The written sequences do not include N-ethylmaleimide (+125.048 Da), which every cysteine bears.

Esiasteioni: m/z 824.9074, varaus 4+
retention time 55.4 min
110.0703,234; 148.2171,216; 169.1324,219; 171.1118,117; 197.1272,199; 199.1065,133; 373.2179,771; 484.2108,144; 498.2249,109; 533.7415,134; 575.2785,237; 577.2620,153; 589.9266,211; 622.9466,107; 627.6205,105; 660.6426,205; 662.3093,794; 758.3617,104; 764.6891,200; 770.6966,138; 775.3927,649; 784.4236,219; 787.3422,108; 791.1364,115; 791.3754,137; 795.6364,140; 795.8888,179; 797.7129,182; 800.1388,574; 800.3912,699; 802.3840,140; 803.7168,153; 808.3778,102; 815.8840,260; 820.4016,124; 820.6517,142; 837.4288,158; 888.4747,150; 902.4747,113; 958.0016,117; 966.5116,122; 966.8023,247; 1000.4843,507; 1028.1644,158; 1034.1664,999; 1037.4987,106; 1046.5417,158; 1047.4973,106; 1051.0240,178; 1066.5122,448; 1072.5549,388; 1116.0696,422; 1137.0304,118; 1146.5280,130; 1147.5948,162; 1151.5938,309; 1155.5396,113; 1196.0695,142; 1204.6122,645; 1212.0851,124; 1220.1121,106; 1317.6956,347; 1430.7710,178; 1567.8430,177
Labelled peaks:
| m/z | ion |
|---|---|
| 110.07 | H immonium |
| 169.13 | a2 |
| 171.11 | internal-IG |
| 197.13 | b2 |
| 199.11 | internal-PT |
| 373.22 | y3 |
| 498.22 | b10^2+ |
| 533.74 | b11^2+ |
| 575.28 | y5 |
| 577.26 | b12^2+ |
| 622.95 | b18^3+ |
| 660.64 | b19^3+ |
| 662.31 | y6 |
| 758.36 | y7-NH3 |
| 775.39 | y7 |
| 784.42 | y15^2+ |
| 787.34 | b8 |
| 800.14 | y31^4+ |
| 800.39 | y31^4+ isotope |
| 803.72 | b24^3+ |
| 820.40 | precursor-H2O^4+ |
| 820.65 | precursor-NH3^4+ |
| 837.43 | y24^3+ |
| 888.47 | y8 |
| 902.47 | y17^2+ |
| 958.00 | y18-NH3^2+ |
| 966.51 | y18^2+ |
| 966.80 | y28^3+ |
| 1000.48 | y29^3+ |
| 1034.17 | y30^3+ |
| 1046.54 | y10 |
| 1066.51 | y31^3+ |
| 1072.55 | y20^2+ |
| 1116.07 | y21^2+ |
| 1147.59 | y11 |
| 1151.59 | y22^2+ |
| 1196.07 | b24-H2O^2+ |
| 1204.61 | y12 |
| 1220.11 | y23^2+ |
| 1317.70 | y13 |
| 1430.77 | y14 |
| 1567.84 | y15 |
Ranking: {"VPTTSADDAHASPDQHVHLIGTGTLLSSDPTR": 0.99}
Elemental formula: C139H222N42O51
Mass error: -1.9 ppm
Intensity explained: 79%
Bonds covered: 22 of 31
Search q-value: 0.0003
Neutral mass: 3295.600 Da
Stretches of unproven order: S5-D8, P13-D14, H16-V17, G23-T24, S28-D29, P30-R32

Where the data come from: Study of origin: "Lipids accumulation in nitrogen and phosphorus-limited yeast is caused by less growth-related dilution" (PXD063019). Organisms in this study: Yarrowia lipolytica and Rhodotorula toruloides. The sample: strain: IFO0880; material: cells; method: label-free data-dependent acquisition, Orbitrap Fusion Lumos. enzyme=trypsin. Tandem mass spectra were obtained by HCD.